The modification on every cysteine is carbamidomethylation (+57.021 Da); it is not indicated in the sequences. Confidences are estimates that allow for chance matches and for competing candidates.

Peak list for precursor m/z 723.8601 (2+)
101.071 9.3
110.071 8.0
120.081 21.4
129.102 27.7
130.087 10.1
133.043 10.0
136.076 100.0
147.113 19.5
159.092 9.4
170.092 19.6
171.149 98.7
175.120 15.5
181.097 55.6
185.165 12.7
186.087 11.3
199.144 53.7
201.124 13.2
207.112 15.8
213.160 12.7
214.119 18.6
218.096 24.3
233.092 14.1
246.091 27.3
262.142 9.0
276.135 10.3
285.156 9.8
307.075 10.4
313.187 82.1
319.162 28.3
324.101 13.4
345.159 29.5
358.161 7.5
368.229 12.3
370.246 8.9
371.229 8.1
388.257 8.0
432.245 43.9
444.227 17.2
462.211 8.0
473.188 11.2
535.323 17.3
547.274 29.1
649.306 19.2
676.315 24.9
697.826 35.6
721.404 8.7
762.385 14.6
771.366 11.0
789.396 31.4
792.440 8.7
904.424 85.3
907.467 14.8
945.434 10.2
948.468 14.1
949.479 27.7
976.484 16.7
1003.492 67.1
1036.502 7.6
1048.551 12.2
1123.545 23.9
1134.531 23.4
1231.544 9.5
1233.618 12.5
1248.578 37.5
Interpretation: VVNMVDIEDLGDK
Estimated probability: 99%
Next best: none found
Mods: none
Calculated mass: 1445.7072 Da
Mass error: -1.1 ppm
Matched intensity: 55%
Backbone bonds with an ion: 11 of 12
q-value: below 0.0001
Annotated peaks: y1-H2O = 129.10; y1-NH3 = 130.09; y1 = 147.11; a2 = 171.15; b2 = 199.14; VN internal = 214.12; NM-CO internal = 218.10; NM internal = 246.09; y2 = 262.14; b3 = 313.19; y3 = 319.16; VNM internal = 345.16; DIE internal = 358.16; y4 = 432.25; b4 = 444.23; DIED internal = 473.19; y5 = 547.27; y6 = 676.32; y7 = 789.40; y8 = 904.42; y9 = 1003.49; y10 = 1134.53; y11-NH3 = 1231.54; y11 = 1248.58

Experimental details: Material from Dreissena rostriformis bugensis was analysed. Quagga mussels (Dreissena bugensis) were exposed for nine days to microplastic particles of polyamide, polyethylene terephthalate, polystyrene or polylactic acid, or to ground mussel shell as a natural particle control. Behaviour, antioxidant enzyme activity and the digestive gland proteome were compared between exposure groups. Recorded for this sample: material: digestive gland. The enzyme used for digestion was trypsin. The instrument was Q Exactive HF-X.